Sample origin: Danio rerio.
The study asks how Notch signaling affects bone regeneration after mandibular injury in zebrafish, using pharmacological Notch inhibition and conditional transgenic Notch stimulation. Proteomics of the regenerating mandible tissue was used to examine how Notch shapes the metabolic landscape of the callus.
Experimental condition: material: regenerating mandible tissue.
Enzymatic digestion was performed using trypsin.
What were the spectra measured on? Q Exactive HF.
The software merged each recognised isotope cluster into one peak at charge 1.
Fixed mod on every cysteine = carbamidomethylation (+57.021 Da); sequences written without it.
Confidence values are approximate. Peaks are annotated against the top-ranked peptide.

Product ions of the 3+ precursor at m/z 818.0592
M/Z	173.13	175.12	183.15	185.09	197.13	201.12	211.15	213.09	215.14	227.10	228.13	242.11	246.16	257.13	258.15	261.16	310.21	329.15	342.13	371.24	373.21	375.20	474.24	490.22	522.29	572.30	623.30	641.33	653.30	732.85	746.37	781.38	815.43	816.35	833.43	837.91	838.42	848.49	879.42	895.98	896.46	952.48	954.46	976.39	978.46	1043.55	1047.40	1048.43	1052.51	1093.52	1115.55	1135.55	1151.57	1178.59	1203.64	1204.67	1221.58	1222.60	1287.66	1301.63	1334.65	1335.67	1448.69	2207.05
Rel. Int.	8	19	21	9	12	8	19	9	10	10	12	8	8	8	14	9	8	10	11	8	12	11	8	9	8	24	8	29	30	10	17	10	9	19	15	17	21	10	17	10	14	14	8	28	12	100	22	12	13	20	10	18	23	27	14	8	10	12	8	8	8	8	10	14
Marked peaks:
y1+	175.12
y3+	371.24
y7+	815.43
y8+	952.48
y9+	1115.55
y10+	1301.63
y11++	732.85
y13++	837.91
y18+	2207.05
b4-H2O+	329.15
y13++ M+1	838.42
What it could be:
- SGTTCTGLPIYWYHSIEDVPR (fairly confident)
PTMs: only the fixed ones
Theoretical neutral mass: 2451.1529 Da
Share of listed intensity explained: 15%
Backbone bonds with an ion: 9 of 20
Protein match: Protein arginine methyltransferase NDUFAF7, mitochondrial (ndufaf7, Q08BY0)
Organism: Danio rerio
Observed mass: 2451.156 Da